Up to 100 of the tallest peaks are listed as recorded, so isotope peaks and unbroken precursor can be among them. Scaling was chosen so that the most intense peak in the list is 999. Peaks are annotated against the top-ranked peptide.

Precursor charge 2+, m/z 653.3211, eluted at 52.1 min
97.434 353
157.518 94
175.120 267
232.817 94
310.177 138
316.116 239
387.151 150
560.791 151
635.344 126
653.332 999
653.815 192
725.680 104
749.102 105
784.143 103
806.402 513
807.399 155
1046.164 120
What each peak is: 175.120 = y1 | 316.116 = b3 | 387.151 = b4 | 806.402 = y7 | 807.399 = y7 isotope
ID: ADEALSKDTAER (strong)
PTMs: none
Precursor mass error: +5.2 ppm
Cleavages seen: 4 of 11
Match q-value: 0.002
Protein: DNA mismatch repair protein Msh6 (Msh6, P54276)
Residues: 179-190
Taxon: Mus musculus
Order not fixed by the main ion series: A1-E3, S6-E11

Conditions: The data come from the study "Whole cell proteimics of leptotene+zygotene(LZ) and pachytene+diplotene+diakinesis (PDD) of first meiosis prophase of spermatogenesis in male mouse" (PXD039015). Taxonomy: Mus musculus. For digestion, trypsin was used. Spectra were recorded on Q Exactive Plus using HCD fragmentation.